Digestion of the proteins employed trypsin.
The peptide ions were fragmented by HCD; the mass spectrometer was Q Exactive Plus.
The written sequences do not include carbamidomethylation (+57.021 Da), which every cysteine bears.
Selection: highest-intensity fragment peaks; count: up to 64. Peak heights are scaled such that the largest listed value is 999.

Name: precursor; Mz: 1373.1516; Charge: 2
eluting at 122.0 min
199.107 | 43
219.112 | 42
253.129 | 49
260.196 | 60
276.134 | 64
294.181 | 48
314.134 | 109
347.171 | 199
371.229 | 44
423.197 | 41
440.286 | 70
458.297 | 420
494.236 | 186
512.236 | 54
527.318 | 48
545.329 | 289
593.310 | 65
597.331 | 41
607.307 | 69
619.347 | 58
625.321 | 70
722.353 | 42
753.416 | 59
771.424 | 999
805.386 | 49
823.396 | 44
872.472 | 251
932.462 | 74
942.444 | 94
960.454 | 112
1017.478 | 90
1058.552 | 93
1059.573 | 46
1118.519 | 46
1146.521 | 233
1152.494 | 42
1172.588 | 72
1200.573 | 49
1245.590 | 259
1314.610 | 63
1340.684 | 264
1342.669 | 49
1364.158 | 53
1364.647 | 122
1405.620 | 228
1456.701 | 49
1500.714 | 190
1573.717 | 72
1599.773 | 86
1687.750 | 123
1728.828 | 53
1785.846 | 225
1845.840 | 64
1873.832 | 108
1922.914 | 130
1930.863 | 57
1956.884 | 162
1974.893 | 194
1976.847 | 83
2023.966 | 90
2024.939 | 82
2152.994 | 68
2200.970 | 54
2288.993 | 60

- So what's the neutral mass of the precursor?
  The expression (m/z − 1.00728) × 2 evaluates to 2744.289 Da.

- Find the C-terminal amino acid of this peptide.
  K = lysine.

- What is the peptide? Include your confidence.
  AFQFVETHGEVCPANWTPESPTIK (prob. 0.99)

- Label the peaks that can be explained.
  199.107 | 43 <internal TP>
219.112 | 42 <b2+>
253.129 | 49 <n/a>
260.196 | 60 <y2+>
276.134 | 64 <internal FQ>
294.181 | 48 <n/a>
314.134 | 109 <internal PES>
347.171 | 199 <b3+>
371.229 | 44 <n/a>
423.197 | 41 <internal HGEV>
440.286 | 70 <y4-H2O+>
458.297 | 420 <y4+>
494.236 | 186 <b4+>
512.236 | 54 <internal PESPT>
527.318 | 48 <y5-H2O+>
545.329 | 289 <y5+>
593.310 | 65 <b5+>
597.331 | 41 <n/a>
607.307 | 69 <n/a>
619.347 | 58 <n/a>
625.321 | 70 <internal PESPTI>
722.353 | 42 <b6+>
753.416 | 59 <y7-H2O+>
771.424 | 999 <y7+>
805.386 | 49 <b7-H2O+>
823.396 | 44 <b7+>
872.472 | 251 <y8+>
932.462 | 74 <a8+>
942.444 | 94 <b8-H2O+>
960.454 | 112 <b8+>
1017.478 | 90 <b9+>
1058.552 | 93 <y9+>
1059.573 | 46 <n/a>
1118.519 | 46 <a10+>
1146.521 | 233 <b10+>
1152.494 | 42 <n/a>
1172.588 | 72 <y10+>
1200.573 | 49 <n/a>
1245.590 | 259 <b11+>
1314.610 | 63 <n/a>
1340.684 | 264 <y12+>
1342.669 | 49 <n/a>
1364.158 | 53 <precursor-H2O++>
1364.647 | 122 <precursor-NH3++>
1405.620 | 228 <b12+>
1456.701 | 49 <n/a>
1500.714 | 190 <y13+>
1573.717 | 72 <b14+>
1599.773 | 86 <y14+>
1687.750 | 123 <b15+>
1728.828 | 53 <y15+>
1785.846 | 225 <y16+>
1845.840 | 64 <a16+>
1873.832 | 108 <b16+>
1922.914 | 130 <y17+>
1930.863 | 57 <n/a>
1956.884 | 162 <b17-H2O+>
1974.893 | 194 <b17+>
1976.847 | 83 <n/a>
2023.966 | 90 <y18+>
2024.939 | 82 <n/a>
2152.994 | 68 <y19+>
2200.970 | 54 <b19+>
2288.993 | 60 <n/a>

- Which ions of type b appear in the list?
  b2, b3, b4, b5, b6, b7, b8, b9, b10, b11, b12, b14, b15, b16, b17 and b19.

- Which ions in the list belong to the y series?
  y2, y4, y5, y7, y8, y9, y10, y12, y13, y14, y15, y16, y17, y18 and y19.

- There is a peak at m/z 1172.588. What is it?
  The peak at m/z 1172.588 is assigned to y10+, which represents the last 10 residues (NWTPESPTIK), charge 1+.